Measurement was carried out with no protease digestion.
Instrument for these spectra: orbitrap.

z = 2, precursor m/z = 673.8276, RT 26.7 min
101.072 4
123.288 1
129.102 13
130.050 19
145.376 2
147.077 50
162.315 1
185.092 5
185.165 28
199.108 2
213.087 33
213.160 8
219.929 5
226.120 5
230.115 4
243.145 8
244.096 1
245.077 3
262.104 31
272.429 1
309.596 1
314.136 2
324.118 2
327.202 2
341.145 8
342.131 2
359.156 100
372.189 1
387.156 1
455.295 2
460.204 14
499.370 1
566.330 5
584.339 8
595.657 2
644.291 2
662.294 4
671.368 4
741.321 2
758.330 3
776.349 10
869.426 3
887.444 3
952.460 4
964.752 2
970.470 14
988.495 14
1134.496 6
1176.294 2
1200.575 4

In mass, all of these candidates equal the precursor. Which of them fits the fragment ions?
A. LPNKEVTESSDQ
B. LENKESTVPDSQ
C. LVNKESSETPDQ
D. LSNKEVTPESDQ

Option C.

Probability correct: 99%
Fragment annotation: 147.077: y1, 262.104: y2, 359.156: y3, 460.204: y4, 1134.496: y10, 213.160: b2, 327.202: b3, 455.295: b4, 584.339: b5, 671.368: b6, 887.444: b8, 988.495: b9, 1200.575: b11, 130.050: y1-NH3, 244.096: y2-H2O, 245.077: y2-NH3, 341.145: y3-H2O, 342.131: y3-NH3, 566.330: b5-H2O, 869.426: b8-H2O, 185.165: a2, 185.092: PD-CO internal, 199.108: TP internal, 213.087: PD internal, 243.145: NK internal, 314.136: TPD internal, 372.189: NKE internal, 101.072: imm. Q